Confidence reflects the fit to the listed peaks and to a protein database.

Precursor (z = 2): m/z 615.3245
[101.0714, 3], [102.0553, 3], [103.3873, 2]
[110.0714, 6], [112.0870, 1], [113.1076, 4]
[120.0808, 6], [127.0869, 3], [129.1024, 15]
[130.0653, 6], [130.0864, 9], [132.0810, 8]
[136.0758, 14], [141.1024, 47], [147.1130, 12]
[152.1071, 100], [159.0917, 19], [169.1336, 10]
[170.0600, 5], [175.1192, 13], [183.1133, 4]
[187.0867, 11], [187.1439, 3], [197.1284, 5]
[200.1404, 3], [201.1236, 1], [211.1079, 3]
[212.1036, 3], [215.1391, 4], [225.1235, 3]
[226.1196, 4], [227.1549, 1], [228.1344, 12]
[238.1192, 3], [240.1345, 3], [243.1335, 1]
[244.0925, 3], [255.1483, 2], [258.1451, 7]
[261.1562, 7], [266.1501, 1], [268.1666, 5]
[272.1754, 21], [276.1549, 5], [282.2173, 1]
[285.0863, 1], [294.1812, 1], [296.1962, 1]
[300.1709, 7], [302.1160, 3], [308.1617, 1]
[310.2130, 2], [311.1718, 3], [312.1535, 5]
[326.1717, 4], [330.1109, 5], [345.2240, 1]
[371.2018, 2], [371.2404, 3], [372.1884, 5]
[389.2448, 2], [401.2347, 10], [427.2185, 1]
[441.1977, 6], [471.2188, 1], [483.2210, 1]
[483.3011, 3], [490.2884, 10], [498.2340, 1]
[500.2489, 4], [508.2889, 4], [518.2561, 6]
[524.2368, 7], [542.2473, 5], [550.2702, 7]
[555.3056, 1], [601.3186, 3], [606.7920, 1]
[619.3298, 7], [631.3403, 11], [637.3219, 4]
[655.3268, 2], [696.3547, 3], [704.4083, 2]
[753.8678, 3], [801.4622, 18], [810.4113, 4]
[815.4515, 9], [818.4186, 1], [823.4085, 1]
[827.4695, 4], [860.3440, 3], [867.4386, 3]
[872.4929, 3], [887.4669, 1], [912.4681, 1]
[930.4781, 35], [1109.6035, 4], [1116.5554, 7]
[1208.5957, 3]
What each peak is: imm(E) at 102.0553 | y1-H2O at 129.1024 | y1-NH3 at 130.0864 | y1 at 147.1130 | imm(W) at 159.0917 | y2-H2O at 258.1451 | a2 at 272.1754 | y2 at 276.1549 | b2 at 300.1709 | int(K(cr)ET) at 427.2185 | int(DK(cr)E) at 441.1977 | y4 at 490.2884 | int(WDK(cr)) at 498.2340 | int(DK(cr)ET) at 542.2473 | y8-NH3++ at 550.2702 | y5-H2O at 601.3186 | y5 at 619.3298 | y6 at 815.4515 | y7-H2O at 912.4681 | y7 at 930.4781 | y8 at 1116.5554
Peptide call: LWDK(cr)ETLEK
Conf.: 0.99
PTMs: crotonylation on K4 | Elemental formula: C57H88N12O18 | Calculated monoisotopic mass: 1228.6340 Da | Matched intensity: 29% | Backbone bonds with an ion: 7 of 8 | Protein match: Phosphoribosylaminoimidazole-succinocarboxamide synthase (purC, P0A7D9) | Species: Escherichia coli | Measured neutral mass: 1228.634 Da | Order not fixed by the main ion series: T6-L7

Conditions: Sample species: Escherichia coli. Experimental condition: material: whole-cell protein; genotype: wild type; extract: crotonyl-lysine peptide enrichment. Protease used: trypsin. The instrument in this experiment was Q Exactive; ions were fragmented by HCD.